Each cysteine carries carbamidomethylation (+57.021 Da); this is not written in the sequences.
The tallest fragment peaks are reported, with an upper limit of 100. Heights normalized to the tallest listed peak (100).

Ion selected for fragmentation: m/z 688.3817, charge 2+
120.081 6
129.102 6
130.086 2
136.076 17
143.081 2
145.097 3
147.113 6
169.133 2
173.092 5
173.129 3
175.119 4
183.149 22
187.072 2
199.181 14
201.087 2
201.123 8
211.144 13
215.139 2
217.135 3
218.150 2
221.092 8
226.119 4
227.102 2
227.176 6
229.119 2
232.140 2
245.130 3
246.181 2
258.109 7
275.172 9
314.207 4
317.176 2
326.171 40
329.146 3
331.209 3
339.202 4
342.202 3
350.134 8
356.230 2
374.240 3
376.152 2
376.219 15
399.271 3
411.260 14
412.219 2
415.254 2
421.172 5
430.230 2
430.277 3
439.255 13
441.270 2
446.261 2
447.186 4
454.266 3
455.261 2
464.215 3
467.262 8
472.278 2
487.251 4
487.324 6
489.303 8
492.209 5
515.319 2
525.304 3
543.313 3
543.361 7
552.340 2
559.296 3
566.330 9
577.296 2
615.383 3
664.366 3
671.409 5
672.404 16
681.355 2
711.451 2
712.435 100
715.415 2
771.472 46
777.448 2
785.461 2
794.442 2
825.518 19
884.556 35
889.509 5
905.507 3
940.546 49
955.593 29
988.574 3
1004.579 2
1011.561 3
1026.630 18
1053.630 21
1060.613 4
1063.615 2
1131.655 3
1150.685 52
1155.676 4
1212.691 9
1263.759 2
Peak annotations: y(1) at 175.119 | y(2) at 232.140 | y(3) at 331.209 | y(4) at 430.277 | y(5) at 543.361 | y(6) at 672.404 | y(7) at 771.472 | y(8) at 884.556 | y(9) at 955.593 | y(10) at 1026.630 | y(11) at 1155.676 | y(12) at 1212.691 | b(2) at 221.092 | b(3) at 350.134 | b(4) at 421.172 | b(5) at 492.209 | a(5) at 464.215 | int GEA at 258.109 | int GEAA at 329.146 | int IVE at 342.202 | int VELV at 441.270 | immonium Y at 136.076
Sequence: YGEAAIVELVVGR
Reliability: 0.99
Runners-up: none
Mods: none | Molecular formula: C62H102N16O19 | Share of listed intensity explained: 28% | Backbone bonds with an ion: 12 of 12 | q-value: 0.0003 | Order not shown by the fragments: none
Looks chimeric with: ILPLDIPQLQVK (2+), giving y(1) at 147.113 | b(2) at 227.176 | y(2) at 246.181 | y(3) at 374.240 | y(4) at 487.324 | b(5) at 552.340 | y(5) at 615.383 | y(6) at 712.435 | y(7) at 825.518 | y(8) at 940.546 | y(9) at 1053.630 | y(10) at 1150.685 | y(11) at 1263.759

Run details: For digestion, trypsin was used. Instrument used: Orbitrap Exploris 480.